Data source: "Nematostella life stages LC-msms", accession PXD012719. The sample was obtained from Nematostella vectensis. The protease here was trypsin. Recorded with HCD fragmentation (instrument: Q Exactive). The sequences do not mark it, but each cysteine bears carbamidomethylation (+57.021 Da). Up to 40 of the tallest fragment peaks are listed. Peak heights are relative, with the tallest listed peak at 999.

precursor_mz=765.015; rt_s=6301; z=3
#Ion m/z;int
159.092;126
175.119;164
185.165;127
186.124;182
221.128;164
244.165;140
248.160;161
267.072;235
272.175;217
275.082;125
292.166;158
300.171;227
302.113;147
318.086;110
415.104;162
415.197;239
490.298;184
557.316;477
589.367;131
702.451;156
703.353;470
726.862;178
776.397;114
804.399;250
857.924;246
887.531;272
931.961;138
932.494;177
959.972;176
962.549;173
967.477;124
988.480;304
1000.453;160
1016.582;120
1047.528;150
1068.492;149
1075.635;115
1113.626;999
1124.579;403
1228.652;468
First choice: [+43.0058]-NCGGFYVYELDKTPACSLR
Chance of being right: 0.80
Neutral mass: 2292.023 Da
Ion assignments: 175.119 = y1 +R, 703.353 = y6, 804.399 = y7 +T, 932.494 = y8 +K, 1047.528 = y9 +D, 726.862 = y12^2+ +YEL, 776.397 = y13^2+ +V, 857.924 = y14^2+ +Y, 959.972 = y16^2+ +GF, 988.480 = y17^2+ +G, 1068.492 = y18^2+ +C, 318.086 = b2 +[+43.0058]-NC, 415.104 = b4-NH3, 275.082 = internal CGG